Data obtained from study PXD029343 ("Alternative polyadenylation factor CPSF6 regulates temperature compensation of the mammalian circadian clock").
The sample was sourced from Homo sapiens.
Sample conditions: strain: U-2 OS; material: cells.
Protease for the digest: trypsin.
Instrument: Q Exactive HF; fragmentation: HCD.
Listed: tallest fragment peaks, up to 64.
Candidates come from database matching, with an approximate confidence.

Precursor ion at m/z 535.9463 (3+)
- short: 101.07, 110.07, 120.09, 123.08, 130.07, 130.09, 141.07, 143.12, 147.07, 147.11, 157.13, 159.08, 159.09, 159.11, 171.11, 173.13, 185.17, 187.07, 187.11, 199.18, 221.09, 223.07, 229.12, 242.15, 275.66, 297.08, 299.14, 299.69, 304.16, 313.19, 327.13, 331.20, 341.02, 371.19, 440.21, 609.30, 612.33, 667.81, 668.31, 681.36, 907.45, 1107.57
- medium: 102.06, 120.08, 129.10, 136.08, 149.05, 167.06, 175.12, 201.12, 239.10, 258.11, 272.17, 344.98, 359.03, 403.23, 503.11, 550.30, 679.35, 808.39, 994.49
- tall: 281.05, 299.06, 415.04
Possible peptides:
#1 ADALQLSVEEFVER, near certain
Mods: none
Calculated mass: 1604.8046 Da
Intensity explained: 26%
Protein match: Bifunctional arginine demethylase and lysyl-hydroxylase JMJD6 (JMJD6, Q6NYC1)
Taxon: Homo sapiens
Marked peaks:
120.08: immonium F
808.39: y6
550.30: y4
679.35: y5
175.12: y1
102.06: immonium E
403.23: y3
258.11: b3
994.49: y8
304.16: y2
187.07: b2
159.08: a2
907.45: y7
313.19: int. ALQ
681.36: b7-18
371.19: b4
1107.57: y9
275.66: y4^2
101.07: immonium Q
612.33: b6
609.30: y10-18^2